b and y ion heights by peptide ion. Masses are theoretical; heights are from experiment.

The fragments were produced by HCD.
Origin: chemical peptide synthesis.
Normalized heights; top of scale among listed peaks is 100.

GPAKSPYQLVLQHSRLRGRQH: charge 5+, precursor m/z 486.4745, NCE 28
155.081	10	b2
156.077	35	y1
226.119	3	b3
269.653	8	b6^2
351.184	3	b7^2
354.214	4	b4
415.214	8	b8^2
425.569	2	y10^3
441.246	9	b5
463.264	24	y11^3
471.756	2	b9^2
496.287	47	y12^3
533.982	100	y13^3
538.298	11	b6
573.821	3	y9^2
576.668	73	y14^3
631.022	7	y15^3
637.850	2	y10^2
663.373	17	y16^3
663.710	19	b18^3
692.384	30	y17^3
694.393	2	y11^2
701.362	10	b7
829.420	5	b8

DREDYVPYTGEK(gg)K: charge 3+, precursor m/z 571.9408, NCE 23
338.685	5	y5^2
340.138	2	b5^2
389.251	3	y2
389.672	6	b6^2
438.198	10	b7^2
468.743	100	y7^2
516.205	3	b4
518.277	3	y8^2
519.730	2	b8^2
570.254	4	b9^2
575.315	14	y4
676.362	22	y5
679.268	44	b5
778.337	82	b6
839.426	10	y6
936.479	40	y7
1038.453	4	b8

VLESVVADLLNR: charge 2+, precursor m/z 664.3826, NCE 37
175.119	25	y1
213.160	100	b2
289.162	14	y2
342.202	18	b3
402.246	14	y3
429.234	10	b4
515.330	93	y4
528.303	3	b5
630.357	27	y5
701.394	63	y6
800.462	92	y7
899.531	20	y8
986.563	45	y9
1115.605	43	y10
1228.690	4	y11

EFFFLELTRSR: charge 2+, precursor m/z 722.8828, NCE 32
175.119	59	y1
262.151	30	y2
277.118	100	b2
381.217	12	y6^2
424.187	51	b3
511.293	35	y8^2
571.255	26	b4
584.827	48	y9^2
632.384	25	y5
658.362	77	y10^2
761.426	31	y6
874.510	20	y7
1021.579	25	y8
1168.647	20	y9

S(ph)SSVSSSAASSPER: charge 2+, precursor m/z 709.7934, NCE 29
175.119	3	y1
255.038	8	b2
342.070	9	b3
401.214	14	y3
441.138	3	b4
488.246	16	y4
528.170	3	b5
539.262	1	y11^2
575.278	20	y5
646.315	24	y6
717.353	19	y7
804.385	25	y8
891.417	34	y9
978.449	100	y10
1077.517	16	y11
1164.549	1	y12

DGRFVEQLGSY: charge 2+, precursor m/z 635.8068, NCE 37
173.056	2	b2
182.081	100	y1
269.113	45	y2
326.135	5	y3
329.157	14	b3
352.672	7	b6^2
416.701	6	b7^2
439.219	1	y4
473.243	3	b8^2
476.225	10	b4
575.294	28	b5
704.336	62	b6
832.395	88	b7
945.479	17	b8
1002.500	22	b9
1089.532	6	b10

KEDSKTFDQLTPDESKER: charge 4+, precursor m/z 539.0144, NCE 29
175.119	42	y1
260.148	37	y4^2
304.162	17	y2
324.669	12	y5^2
373.172	12	b3
418.711	8	b7^2
430.709	87	y7^2
431.882	8	b11^3
432.257	29	y3
476.225	62	b8^2
481.233	25	y8^2
519.289	37	y4
537.775	12	y9^2
565.285	8	y14^3
588.299	21	b5
594.295	17	y15^3
596.796	12	b10^2
601.804	29	y10^2
632.638	4	y16^3
647.320	21	b11^2
648.331	37	y5
659.318	25	y11^2
689.346	12	b6
732.852	8	y12^2
753.360	12	b13^2
763.358	25	y6
860.411	100	y7
951.442	4	b8
961.458	21	y8

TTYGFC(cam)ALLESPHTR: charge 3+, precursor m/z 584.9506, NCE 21
203.103	36	b2
255.643	1	y4^2
299.159	2	y5^2
363.680	1	y6^2
366.166	2	b3
420.222	3	y7^2
423.187	2	b4
476.764	2	y8^2
510.278	8	y4
512.283	2	y9^2
570.256	2	b5
592.298	11	y10^2
597.310	11	y5
665.832	11	y11^2
694.343	37	y12^2
726.353	12	y6
775.875	100	y13^2
801.324	2	b7
826.398	5	y14^2
839.437	8	y7
914.408	2	b8
952.521	3	y8
1023.558	2	y9